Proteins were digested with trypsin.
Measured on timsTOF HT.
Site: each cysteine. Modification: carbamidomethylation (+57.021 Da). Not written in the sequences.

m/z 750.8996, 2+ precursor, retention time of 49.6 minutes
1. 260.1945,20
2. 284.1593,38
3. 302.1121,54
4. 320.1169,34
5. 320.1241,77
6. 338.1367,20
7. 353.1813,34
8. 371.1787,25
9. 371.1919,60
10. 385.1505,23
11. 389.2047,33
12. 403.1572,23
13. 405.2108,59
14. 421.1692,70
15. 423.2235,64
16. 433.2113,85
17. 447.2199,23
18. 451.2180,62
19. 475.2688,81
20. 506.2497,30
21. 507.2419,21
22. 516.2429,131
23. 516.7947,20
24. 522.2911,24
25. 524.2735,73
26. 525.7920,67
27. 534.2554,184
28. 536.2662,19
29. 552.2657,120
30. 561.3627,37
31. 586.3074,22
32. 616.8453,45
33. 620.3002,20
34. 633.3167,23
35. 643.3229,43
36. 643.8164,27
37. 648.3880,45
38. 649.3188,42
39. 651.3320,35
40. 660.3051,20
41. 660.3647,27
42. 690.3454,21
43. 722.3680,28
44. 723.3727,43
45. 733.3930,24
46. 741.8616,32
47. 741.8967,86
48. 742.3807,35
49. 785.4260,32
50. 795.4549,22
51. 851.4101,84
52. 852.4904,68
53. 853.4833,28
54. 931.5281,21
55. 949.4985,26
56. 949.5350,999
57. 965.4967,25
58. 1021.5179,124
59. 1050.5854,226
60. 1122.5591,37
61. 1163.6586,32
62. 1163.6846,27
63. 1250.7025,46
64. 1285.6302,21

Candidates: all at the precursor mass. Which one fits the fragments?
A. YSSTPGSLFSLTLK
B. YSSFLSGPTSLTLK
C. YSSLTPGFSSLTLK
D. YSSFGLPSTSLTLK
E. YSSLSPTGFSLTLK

Answer: C, YSSLTPGFSSLTLK. b and y ions matched: 5 for A, 5 for B, 15 for C, 5 for D and 8 for E.

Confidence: high, 99%
Matched peaks: y2 260.1945, b3-H2O 320.1241, b3 338.1367, int SSLT 389.2047, a4 423.2235, b4-H2O 433.2113, b4 451.2180, y9^2+ 475.2688, y10-H2O^2+ 516.7947, a5 524.2735, y10^2+ 525.7920, b5-H2O 534.2554, b5 552.2657, y5 561.3627, y12-H2O^2+ 616.8453, y6 648.3880, b6 649.3188, y13-H2O^2+ 660.3647, p-H2O^2+ 741.8967, p-NH3^2+ 742.3807, y7 795.4549, y8 852.4904, y9-H2O 931.5281, y9 949.5350, y10 1050.5854, b11-H2O 1122.5591, y11 1163.6586, y12 1250.7025